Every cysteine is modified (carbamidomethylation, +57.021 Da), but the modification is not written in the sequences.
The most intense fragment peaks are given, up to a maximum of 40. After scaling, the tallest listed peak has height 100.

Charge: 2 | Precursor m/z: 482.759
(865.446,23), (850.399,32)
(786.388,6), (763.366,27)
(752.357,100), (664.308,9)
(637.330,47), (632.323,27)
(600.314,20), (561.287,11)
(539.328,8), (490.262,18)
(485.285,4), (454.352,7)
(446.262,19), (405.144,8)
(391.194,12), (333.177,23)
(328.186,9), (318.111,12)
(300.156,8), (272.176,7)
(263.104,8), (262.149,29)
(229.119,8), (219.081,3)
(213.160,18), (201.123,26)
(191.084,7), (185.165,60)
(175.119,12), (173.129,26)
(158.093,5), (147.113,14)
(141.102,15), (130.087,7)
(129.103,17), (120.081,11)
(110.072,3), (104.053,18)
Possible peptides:
1. VLDFVESR (99%)
Modifications: none
Elemental formula: C43H69N11O14
Bond coverage: 7 of 7
Fragment assignments:
immonium F: 120.081
y1-NH3: 158.093
y1: 175.119
a2: 185.165
internal-LD-CO: 201.123
b2: 213.160
internal-LD: 229.119
y2: 262.149
internal-DF: 263.104
b3: 328.186
y3: 391.194
y4: 490.262
y5: 637.330
y6: 752.357
y7: 865.446

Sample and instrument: Digestion protease: trypsin. Spectrometer: Q Exactive.